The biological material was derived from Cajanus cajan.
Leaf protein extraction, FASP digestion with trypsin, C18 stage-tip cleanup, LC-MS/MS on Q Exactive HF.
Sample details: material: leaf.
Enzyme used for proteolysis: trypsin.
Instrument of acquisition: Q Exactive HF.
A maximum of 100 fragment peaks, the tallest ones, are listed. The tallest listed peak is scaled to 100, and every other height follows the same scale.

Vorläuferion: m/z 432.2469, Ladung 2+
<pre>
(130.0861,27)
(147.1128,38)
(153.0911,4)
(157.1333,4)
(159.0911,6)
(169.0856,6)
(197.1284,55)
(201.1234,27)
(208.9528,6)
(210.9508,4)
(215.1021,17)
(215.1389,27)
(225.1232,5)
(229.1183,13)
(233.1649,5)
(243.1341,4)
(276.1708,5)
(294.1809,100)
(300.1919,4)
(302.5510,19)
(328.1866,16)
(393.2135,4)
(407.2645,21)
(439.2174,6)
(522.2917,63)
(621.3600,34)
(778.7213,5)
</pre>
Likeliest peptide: EIVDLFK [medium] or ELVDIFK [very low]
I/L variants: identical fragment masses.
Neutral mass: 862.479 Da
Interpreted peaks for the first candidate:
- y1-NH3, 130.0861
- y1, 147.1128
- internal DL-CO, 201.1234
- internal VD, 215.1021
- a2, 215.1389
- b2-H2O, 225.1232
- internal DL, 229.1183
- b2, 243.1341
- y2-H2O, 276.1708
- y2, 294.1809
- internal IVD, 328.1866
- y3, 407.2645
- b4-H2O, 439.2174
- y4, 522.2917
- y5, 621.3600